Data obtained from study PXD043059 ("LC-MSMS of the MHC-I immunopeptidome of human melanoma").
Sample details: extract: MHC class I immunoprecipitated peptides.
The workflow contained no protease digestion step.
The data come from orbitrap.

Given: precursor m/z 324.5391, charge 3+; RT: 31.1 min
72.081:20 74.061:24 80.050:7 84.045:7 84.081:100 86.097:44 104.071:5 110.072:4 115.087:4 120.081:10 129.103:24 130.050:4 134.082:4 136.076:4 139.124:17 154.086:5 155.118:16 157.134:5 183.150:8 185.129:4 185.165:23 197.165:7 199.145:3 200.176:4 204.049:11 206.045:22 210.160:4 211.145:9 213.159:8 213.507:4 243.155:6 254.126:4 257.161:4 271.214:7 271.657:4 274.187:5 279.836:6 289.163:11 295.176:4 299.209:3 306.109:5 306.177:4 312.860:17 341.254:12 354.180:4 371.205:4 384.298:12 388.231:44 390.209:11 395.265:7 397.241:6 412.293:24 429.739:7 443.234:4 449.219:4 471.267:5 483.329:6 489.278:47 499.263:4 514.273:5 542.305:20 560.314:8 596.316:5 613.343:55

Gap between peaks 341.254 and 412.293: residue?
With a residue mass of 71.037, alanine (A) matches the gap of 71.039.

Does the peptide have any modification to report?
Negative.

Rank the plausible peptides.
* KVIAATNRV (almost certain, 99%)

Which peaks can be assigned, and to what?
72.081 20 V immonium
74.061 24 T immonium
80.050 7 ?
84.045 7 ?
84.081 100 K-NH3 immonium
86.097 44 L/I immonium
104.071 5 ?
110.072 4 ?
115.087 4 ?
120.081 10 ?
129.103 24 ?
130.050 4 ?
134.082 4 ?
136.076 4 ?
139.124 17 ?
154.086 5 ?
155.118 16 ?
157.134 5 internal IA-CO
183.150 8 ?
185.129 4 internal IA
185.165 23 internal VI-CO
197.165 7 ?
199.145 3 ?
200.176 4 a2
204.049 11 ?
206.045 22 ?
210.160 4 b2-H2O
211.145 9 b2-NH3
213.159 8 internal VI
213.507 4 ?
243.155 6 ?
254.126 4 ?
257.161 4 y2-NH3
271.214 7 ?
271.657 4 y5-H2O 2+
274.187 5 y2
279.836 6 ?
289.163 11 ?
295.176 4 ?
299.209 3 ?
306.109 5 ?
306.177 4 ?
312.860 17 ?
341.254 12 b3
354.180 4 ?
371.205 4 y3-NH3
384.298 12 a4
388.231 44 y3
390.209 11 ?
395.265 7 b4-NH3
397.241 6 ?
412.293 24 b4
429.739 7 ?
443.234 4 internal ATNR
449.219 4 ?
471.267 5 y4-H2O
483.329 6 b5
489.278 47 y4
499.263 4 ?
514.273 5 ?
542.305 20 y5-H2O
560.314 8 y5
596.316 5 ?
613.343 55 y6-H2O